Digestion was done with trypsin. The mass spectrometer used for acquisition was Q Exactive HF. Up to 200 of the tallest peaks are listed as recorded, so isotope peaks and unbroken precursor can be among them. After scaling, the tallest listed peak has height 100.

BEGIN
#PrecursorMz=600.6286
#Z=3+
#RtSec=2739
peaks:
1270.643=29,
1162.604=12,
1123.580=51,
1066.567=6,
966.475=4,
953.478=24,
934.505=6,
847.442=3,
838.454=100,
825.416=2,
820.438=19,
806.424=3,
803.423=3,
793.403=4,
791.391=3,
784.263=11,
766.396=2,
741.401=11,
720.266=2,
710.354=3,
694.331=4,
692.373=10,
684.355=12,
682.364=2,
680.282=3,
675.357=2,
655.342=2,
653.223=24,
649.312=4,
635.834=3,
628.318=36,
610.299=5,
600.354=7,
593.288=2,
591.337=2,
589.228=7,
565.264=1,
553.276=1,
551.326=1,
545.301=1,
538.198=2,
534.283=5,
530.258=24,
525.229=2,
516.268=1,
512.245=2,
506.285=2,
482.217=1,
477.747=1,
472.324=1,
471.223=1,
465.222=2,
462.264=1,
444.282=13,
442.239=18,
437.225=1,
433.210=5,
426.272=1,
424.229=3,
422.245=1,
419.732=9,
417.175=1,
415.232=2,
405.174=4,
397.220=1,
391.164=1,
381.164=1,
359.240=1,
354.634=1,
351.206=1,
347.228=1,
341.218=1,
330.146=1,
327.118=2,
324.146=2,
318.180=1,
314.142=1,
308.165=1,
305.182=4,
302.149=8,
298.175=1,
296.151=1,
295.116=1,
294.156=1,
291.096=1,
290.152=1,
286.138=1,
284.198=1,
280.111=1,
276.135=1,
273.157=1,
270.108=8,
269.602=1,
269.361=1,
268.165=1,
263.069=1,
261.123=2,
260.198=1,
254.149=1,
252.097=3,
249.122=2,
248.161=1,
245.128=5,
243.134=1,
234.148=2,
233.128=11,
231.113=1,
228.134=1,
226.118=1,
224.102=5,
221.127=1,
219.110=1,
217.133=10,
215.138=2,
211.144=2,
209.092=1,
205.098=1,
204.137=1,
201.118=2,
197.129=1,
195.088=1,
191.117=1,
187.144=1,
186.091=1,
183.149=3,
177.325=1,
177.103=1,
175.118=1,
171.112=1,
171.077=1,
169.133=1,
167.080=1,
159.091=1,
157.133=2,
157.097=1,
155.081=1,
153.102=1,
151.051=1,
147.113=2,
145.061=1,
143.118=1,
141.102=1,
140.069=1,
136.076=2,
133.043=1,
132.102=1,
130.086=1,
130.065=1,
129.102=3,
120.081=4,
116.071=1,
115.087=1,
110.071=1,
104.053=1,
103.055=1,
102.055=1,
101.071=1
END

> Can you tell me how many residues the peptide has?
Its length is 16 residues.

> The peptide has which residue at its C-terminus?
Lysine, symbol K.

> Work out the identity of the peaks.
y1 (147.113), y2 (248.161), y3 (305.182), y4 (442.239), y5 (628.318), y6 (741.401), y7 (838.454), y7++ (419.732), y8 (953.478), y9 (1066.567), y10 (1123.580), y11 (1270.643), y11++ (635.834), y12++ (684.355), b3 (270.108), y1-H2O (129.102), y1-NH3 (130.086), y2-NH3++ (116.071), y4-H2O (424.229), y5-H2O (610.299), y7-H2O (820.438), y12-H2O++ (675.357), b3-H2O (252.097), a2 (145.061), internal-GL-CO (143.118), internal-GP (155.081), internal-GL (171.112), internal-FG-CO (177.103), internal-PI-CO (183.149), internal-HG (195.088), internal-FG (205.098), internal-PI (211.144), internal-PF-CO (217.133), internal-PY-CO (233.128), internal-PF (245.128), internal-PY (261.123), internal-GLD (286.138), internal-WH-CO (296.151), internal-PFG (302.149), internal-FGL (318.180), internal-WH (324.146), internal-WHG (381.164), internal-PIW (397.220), internal-PFGL (415.232), internal-IWH (437.225), internal-DPIW (512.245), internal-PFGLD (530.258), internal-PIWH (534.283), imm(H) (110.071), imm(F) (120.081), imm(Y) (136.076), imm(W) (159.091)

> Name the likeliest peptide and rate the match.
DGPYPFGLDPIWHGTK
Confidence in the match: confident
Further peaks fit a co-eluting peptide: KDM(ox)M(ox)DMLEFAGLHGVKPMIETFPLSK [z=5] - y3 (347.228), b3 (391.164), y4 (444.282), b4 (538.198), b5 (653.223), b6 (784.263)